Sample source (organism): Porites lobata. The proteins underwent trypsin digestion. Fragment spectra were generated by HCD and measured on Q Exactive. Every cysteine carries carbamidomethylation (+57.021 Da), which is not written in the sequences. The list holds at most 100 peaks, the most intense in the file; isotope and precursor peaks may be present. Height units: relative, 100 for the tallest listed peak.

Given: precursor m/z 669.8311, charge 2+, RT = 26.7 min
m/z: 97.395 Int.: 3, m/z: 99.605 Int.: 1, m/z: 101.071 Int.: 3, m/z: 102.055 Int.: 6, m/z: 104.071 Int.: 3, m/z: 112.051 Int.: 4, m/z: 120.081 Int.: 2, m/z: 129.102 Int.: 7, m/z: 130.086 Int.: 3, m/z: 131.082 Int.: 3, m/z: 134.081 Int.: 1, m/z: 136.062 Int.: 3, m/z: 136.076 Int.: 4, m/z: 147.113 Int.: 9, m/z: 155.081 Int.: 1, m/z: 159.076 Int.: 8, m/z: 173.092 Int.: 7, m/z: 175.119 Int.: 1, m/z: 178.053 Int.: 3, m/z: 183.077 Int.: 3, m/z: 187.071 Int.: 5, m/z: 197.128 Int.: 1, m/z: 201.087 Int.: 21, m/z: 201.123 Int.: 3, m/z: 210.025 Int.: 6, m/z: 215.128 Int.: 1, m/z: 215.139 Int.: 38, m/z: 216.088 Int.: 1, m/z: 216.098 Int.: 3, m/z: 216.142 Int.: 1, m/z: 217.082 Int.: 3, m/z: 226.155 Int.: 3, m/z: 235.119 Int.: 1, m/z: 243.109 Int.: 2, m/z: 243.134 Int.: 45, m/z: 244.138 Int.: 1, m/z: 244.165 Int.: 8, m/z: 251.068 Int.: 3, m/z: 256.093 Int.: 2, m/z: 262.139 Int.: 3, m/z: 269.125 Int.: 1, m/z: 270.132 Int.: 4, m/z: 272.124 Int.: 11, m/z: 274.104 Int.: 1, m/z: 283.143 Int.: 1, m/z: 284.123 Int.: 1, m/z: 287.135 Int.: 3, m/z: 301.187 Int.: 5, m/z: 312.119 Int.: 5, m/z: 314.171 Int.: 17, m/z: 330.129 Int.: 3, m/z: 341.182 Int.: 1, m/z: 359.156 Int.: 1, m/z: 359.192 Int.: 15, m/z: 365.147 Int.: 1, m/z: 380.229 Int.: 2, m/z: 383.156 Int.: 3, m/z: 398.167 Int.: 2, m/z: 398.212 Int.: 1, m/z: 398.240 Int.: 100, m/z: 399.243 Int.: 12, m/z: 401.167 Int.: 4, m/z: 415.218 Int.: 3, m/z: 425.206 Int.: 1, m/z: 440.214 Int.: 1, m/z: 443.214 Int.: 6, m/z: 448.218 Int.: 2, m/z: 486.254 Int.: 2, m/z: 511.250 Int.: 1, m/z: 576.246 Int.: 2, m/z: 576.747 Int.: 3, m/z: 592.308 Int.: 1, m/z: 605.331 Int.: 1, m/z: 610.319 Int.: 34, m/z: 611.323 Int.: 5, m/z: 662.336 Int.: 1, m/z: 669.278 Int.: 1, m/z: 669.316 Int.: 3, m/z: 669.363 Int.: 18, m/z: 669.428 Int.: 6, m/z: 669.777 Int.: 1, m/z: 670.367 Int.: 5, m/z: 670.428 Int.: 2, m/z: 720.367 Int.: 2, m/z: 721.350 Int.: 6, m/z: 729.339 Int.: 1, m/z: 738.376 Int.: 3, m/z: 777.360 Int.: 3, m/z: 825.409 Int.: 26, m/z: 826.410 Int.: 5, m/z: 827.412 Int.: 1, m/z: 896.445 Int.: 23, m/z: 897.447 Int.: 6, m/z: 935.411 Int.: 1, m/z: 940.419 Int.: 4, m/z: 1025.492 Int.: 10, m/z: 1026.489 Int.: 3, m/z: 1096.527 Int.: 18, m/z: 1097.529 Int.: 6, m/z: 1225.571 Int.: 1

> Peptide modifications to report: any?
No, none.

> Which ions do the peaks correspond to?
Q immonium = 101.071; E immonium = 102.055; y1-H2O = 129.102; y1-NH3 = 130.086; internal AS-CO = 131.082; y1 = 147.113; internal PG = 155.081; internal AS = 159.076; internal EA-CO = 173.092; internal EA-H2O = 183.077; internal EA = 201.087; a2 = 215.139; internal SQ = 216.098; a2 isotope = 216.142; y2-H2O = 226.155; b2 = 243.134; b2 isotope = 244.138; y2 = 244.165; internal ASQ-H2O = 269.125; internal AEA = 272.124; internal ASQ = 287.135; y3 = 301.187; internal EAE-H2O = 312.119; b3 = 314.171; internal EAE = 330.129; internal AEAS = 359.156; y4-H2O = 380.229; y4 = 398.240; y4 isotope = 399.243; internal EAEA = 401.167; a4 = 415.218; b4-H2O = 425.206; y9-NH3++ = 440.214; b4 = 443.214; y6-H2O = 592.308; y6 = 610.319; y6 isotope = 611.323; y7-H2O = 720.367; y7-NH3 = 721.350; b7 = 729.339; y7 = 738.376; y8 = 825.409; y8 isotope = 826.410; y8 2nd isotope = 827.412; y9 = 896.445; y9 isotope = 897.447; y10 = 1025.492; y10 isotope = 1026.489; y11 = 1096.527; y11 isotope = 1097.529; y12 = 1225.571

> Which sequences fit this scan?
LEAEASQPDPGPK - 0.99

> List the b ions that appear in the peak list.
b2, b3, b4 and b7.

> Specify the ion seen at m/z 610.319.
At m/z 610.319 the ion is y6, which denotes the last 6 residues (PDPGPK), charge 1+.